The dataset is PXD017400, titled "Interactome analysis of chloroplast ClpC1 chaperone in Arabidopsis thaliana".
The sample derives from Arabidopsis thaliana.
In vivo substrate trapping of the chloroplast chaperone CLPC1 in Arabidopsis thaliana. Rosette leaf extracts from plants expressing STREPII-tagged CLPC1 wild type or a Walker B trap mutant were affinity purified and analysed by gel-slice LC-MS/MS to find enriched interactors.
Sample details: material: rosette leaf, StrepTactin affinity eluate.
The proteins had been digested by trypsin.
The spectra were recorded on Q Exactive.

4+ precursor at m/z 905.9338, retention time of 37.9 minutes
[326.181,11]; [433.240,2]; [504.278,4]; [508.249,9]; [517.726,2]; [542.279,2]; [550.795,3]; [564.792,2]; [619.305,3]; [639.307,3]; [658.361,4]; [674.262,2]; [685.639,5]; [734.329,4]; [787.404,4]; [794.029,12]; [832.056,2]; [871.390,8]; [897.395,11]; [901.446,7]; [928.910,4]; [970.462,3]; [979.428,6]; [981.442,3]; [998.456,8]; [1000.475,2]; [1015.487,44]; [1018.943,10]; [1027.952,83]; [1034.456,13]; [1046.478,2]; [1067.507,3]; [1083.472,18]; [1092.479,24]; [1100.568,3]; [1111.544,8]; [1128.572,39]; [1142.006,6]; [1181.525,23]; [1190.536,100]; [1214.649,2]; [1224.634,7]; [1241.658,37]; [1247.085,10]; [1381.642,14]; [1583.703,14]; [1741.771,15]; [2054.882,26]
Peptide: KTWELENNILPVEPTDSASDSIFHYDDASQAK (99%)
Chemical formula: C159H238N40O57
Calculated mass: 3619.6955 Da
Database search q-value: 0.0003
Protein: COP9 signalosome complex subunit 5a (CSN5A, Q8LAZ7)
Residues: 11-42
Species: Arabidopsis thaliana
Measured neutral mass: 3619.706 Da
Stretches of unproven order: K1-L5, S17-A18, S19-D20, S21-I22, S29-K32
Assigned peaks: 1190.536 is y(22)²⁺, 1027.952 is y(19)²⁺, 1015.487 is b(8), 1128.572 is b(9), 1241.658 is b(10), 2054.882 is y(19), 1092.479 is y(20)²⁺, 1181.525 is y(10), 1083.472 is y(20)-H2O²⁺, 1741.771 is y(16), 1583.703 is y(14), 1381.642 is y(12), 1034.456 is y(9), 794.029 is y(22)³⁺, 897.395 is y(8), 1247.085 is y(23)²⁺, 1018.943 is y(19)-H2O²⁺, 508.249 is b(8)²⁺, 871.390 is y(16)²⁺, 998.456 is b(8)-NH3, 1111.544 is b(9)-NH3, 1224.634 is b(10)-NH3, 901.446 is b(7), 979.428 is y(18)²⁺, 1142.006 is y(21)²⁺, 685.639 is y(19)³⁺, 734.329 is y(7), 658.361 is b(5), 928.910 is y(17)²⁺, 787.404 is b(6), 504.278 is y(5), 619.305 is y(6), 564.792 is b(9)²⁺, 433.240 is y(4), 517.726 is y(9)²⁺